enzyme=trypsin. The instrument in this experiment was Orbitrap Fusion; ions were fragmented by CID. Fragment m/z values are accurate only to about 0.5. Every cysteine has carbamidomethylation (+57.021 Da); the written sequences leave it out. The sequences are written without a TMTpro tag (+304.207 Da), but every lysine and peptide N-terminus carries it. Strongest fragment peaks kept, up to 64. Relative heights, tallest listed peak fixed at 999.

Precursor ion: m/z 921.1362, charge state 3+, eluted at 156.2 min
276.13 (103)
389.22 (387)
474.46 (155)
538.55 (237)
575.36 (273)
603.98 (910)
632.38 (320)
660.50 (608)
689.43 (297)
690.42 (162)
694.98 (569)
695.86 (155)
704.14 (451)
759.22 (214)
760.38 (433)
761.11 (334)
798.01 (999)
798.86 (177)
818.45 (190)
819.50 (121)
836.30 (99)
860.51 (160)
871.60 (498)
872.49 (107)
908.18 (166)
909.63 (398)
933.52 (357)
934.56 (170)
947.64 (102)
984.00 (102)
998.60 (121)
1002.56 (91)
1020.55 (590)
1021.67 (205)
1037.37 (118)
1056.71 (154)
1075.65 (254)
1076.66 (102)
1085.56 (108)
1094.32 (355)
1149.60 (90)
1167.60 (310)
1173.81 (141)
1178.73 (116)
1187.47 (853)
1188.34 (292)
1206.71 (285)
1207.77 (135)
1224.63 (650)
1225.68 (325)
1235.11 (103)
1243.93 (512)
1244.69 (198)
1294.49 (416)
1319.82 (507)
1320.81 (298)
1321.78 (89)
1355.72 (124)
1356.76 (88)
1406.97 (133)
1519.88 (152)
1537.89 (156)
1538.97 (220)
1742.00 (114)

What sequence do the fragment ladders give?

The neutral mass of the precursor (m/z 921.1362, 3+) is 2760.387 Da.

The y series is read from the C-terminus and starts from water plus a proton (19.018):
y2 276.13: +257.11 = a gap (could be A + W, or C(+57.02) + P, or E + Q, or R + T, in either order)
y3 389.22: +113.09 = L/I
y4 575.36: +186.14 = W
y5 632.38: +57.02 = G
y6 689.43: +57.05 = G
y7 818.45: +129.02 = E
y8 933.52: +115.07 = D
y9 1020.55: +87.03 = S
y10 1167.60: +147.05 = F
y11 1224.63: +57.03 = G
y12 1355.72: +131.09 = M
From the final y ion to the whole peptide (MH+): 1405.67 = an unread stretch

b series from the N-terminal end, starting value H+ (1.007):
b ion 660.50: +659.49 = an unread stretch
b ion 860.51: +200.01 = a gap (could be A + E, or L/I + S, or T + V, in either order)
b ion 947.64: +87.13 = S
b ion 1075.65: +128.01 = Q
b ion 1206.71: +131.06 = M
b ion 1319.82: +113.11 = L/I
b ion 1406.97: +87.15 = S
b ion 1537.89: +130.92 = M
b ion 1742.00: +204.11 = a gap (could be F + G, or G + M(+15.99), in either order)

What the steps support is <gap 659.49><gap 200.01>SQMLSMGFSDEGGWL<gap 257.11>; they leave the rest open. L stands for leucine or isoleucine, which have the same mass.

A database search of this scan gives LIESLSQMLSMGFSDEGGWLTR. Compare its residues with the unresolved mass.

659.49 Da is [TMTpro]-LIE, whose residues add up to 659.418.
200.01 Da is SL, whose residues add up to 200.116.
257.11 Da is TR, whose residues add up to 257.149.
Whole peptide: calculated 2760.379 Da, measured 2760.387.

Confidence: 99%
Peak labels: 276.13 y2+ +TR; 389.22 y3+ +L; 575.36 y4+ +W; 632.38 y5+ +G; 689.43 y6+ +G; 818.45 y7+ +E; 933.52 y8+ +D; 1020.55 y9+ +S; 1167.60 y10+ +F; 1224.63 y11+ +G; 1355.72 y12+ +M; 908.18 y16++; 660.50 b3+ +LIE; 860.51 b5+ +SL; 947.64 b6+ +S; 474.46 b6++; 1075.65 b7+ +Q; 538.55 b7++; 1206.71 b8+ +M; 1319.82 b9+ +L; 1406.97 b10+ +S; 704.14 b10++; 1537.89 b11+ +M; 798.01 b12++ +G; 1742.00 b13+ +F; 871.60 b13++; 1037.37 b16++ +SDE; 1094.32 b18++ +GG; 1187.47 b19++ +W; 1243.93 b20++ +L; 1294.49 b21++ +T; 1002.56 y9-H2O+; 1149.60 y10-H2O+; 1519.88 b11-H2O+; 760.38 b11-H2O++; 1056.71 b17-H2O++; 603.98 b8++ or y11-H2O++; 690.42 y6+ iso1; 819.50 y7+ iso1; 934.56 y8+ iso1; 1021.67 y9+ iso1; 1076.66 b7+ iso1; 1207.77 b8+ iso1; 1225.68 y11+ iso1; 1320.81 b9+ iso1; 1356.76 y12+ iso1